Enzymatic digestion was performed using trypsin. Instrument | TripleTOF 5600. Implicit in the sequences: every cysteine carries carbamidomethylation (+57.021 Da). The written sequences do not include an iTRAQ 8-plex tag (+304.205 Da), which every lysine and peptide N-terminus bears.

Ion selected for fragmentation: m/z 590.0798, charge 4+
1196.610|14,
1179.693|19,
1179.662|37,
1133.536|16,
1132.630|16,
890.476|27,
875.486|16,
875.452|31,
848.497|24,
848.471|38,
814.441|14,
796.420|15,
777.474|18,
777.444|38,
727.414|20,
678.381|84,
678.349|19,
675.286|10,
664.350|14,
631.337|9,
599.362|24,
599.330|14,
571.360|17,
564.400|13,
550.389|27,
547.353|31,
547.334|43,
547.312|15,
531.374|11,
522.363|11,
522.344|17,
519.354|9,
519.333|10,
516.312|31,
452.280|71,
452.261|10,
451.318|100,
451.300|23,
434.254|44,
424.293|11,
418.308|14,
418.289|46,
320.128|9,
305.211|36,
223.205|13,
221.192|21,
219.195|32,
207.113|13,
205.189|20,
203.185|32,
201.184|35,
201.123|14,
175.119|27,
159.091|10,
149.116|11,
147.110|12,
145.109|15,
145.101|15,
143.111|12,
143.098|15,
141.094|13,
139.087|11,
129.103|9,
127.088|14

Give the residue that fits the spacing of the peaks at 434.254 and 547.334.
The observed gap, 113.080, agrees with the residue mass of leucine or isoleucine (L/I), 113.084.

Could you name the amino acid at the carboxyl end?
Lysine, i.e. K.

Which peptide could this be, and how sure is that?
ELMVALVTPPAM[+15.9949]FDAK
Probability: 99%

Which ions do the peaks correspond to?
- 305.211: whole tag
- 434.254: b1
- 451.318: y1
- 519.354: a2
- 522.363: y2
- 547.334: b2
- 678.381: b3
- 777.444: b4
- 848.497: b5
- 1132.630: y8-CH4SO
- 1196.610: y8

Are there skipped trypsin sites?
Missed sites: 0.

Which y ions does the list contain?
y1, y2 and y8.